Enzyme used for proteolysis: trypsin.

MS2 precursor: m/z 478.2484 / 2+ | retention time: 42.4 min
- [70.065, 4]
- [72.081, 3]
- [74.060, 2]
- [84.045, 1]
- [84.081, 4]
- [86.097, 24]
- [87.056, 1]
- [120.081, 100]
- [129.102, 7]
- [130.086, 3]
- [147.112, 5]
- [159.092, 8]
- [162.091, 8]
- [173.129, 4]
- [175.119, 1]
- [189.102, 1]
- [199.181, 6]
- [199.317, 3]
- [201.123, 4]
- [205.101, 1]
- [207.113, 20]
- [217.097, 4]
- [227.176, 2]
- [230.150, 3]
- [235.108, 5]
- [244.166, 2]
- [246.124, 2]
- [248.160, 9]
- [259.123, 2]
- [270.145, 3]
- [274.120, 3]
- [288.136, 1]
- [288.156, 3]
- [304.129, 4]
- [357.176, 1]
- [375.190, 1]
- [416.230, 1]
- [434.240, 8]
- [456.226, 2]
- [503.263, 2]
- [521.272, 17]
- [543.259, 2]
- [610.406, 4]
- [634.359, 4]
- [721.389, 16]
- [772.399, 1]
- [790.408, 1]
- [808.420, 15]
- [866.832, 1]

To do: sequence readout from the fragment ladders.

For the precursor at m/z 478.2484 in charge state 2+, the neutral mass is 954.482 Da.

The y series is read from the C-terminus and starts from water plus a proton (19.018):
y1 147.112: +128.094 = K
y2 248.160: +101.048 = T
y3 434.240: +186.080 = W
y4 521.272: +87.032 = S
y5 634.359: +113.087 = L/I
y6 721.389: +87.030 = S
y7 808.420: +87.031 = S
Last y -> MH+ (whole peptide): 147.07 = F

The spectrum matches FSSISWTK, whose calculated mass is 954.481 Da. Telling L from I takes more than these masses.

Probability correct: 99%
Interpreted peaks:
74.060  imm(T)
84.081  imm(K-NH3)
86.097  imm(L/I)
120.081  imm(F)
129.102  y1-H2O
130.086  y1-NH3
147.112  y1
159.092  imm(W)
173.129  internal SI-CO
201.123  internal SI
207.113  a2
217.097  b2-H2O
230.150  y2-H2O
235.108  b2
246.124  internal SW-CO
248.160  y2
270.145  internal SSI-H2O
274.120  internal SW
288.136  internal WT
288.156  internal SSI
304.129  b3-H2O
375.190  internal SSIS
416.230  y3-H2O
434.240  y3
503.263  y4-H2O
521.272  y4
634.359  y5
721.389  y6
790.408  y7-H2O
808.420  y7